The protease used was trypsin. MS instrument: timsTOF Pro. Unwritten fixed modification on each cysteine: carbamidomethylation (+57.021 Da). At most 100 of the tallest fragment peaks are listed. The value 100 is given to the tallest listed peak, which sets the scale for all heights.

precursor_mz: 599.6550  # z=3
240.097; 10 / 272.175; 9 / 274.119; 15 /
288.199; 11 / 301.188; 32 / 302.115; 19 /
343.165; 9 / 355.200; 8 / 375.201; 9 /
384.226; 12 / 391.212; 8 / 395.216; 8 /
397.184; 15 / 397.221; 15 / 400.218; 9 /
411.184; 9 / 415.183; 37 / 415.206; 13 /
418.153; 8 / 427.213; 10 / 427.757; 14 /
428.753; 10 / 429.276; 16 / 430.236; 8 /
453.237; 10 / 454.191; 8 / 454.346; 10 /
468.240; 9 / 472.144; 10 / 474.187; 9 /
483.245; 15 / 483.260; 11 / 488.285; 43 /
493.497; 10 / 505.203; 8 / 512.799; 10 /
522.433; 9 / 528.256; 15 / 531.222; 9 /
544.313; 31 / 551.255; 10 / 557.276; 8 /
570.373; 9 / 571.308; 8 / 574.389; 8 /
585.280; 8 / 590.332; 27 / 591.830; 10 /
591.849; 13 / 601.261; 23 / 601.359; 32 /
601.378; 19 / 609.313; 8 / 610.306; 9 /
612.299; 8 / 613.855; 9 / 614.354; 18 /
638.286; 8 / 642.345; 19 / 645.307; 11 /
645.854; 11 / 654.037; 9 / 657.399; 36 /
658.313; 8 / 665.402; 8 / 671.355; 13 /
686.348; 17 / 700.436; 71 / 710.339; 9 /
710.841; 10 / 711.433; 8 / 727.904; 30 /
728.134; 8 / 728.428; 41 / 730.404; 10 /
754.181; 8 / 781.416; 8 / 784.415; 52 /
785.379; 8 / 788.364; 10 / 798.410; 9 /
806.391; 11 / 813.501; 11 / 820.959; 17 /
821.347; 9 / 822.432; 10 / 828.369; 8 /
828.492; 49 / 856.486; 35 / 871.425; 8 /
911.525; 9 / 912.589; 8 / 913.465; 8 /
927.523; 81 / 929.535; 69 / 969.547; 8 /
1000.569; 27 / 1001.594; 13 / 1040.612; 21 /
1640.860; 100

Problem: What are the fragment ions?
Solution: 301.188: y3; 429.276: y4; 544.313: y5; 657.399: y6; 728.428: y7; 856.486: y8; 428.753: y8(2+); 927.523: y9; 1040.612: y10; 613.855: y11(2+); 671.355: y12(2+); 727.904: y13(2+); 1640.860: y15; 343.165: b4; 384.226: LAQA internal; 415.183: ADLD internal

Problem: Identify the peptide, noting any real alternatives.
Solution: GVADLDWLAQALDKPGK (confidence 99%)

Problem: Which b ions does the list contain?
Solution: b4.

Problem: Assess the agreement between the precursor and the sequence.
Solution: The calculated m/z equals 599.6562; accordingly, the error equals -2.0 ppm.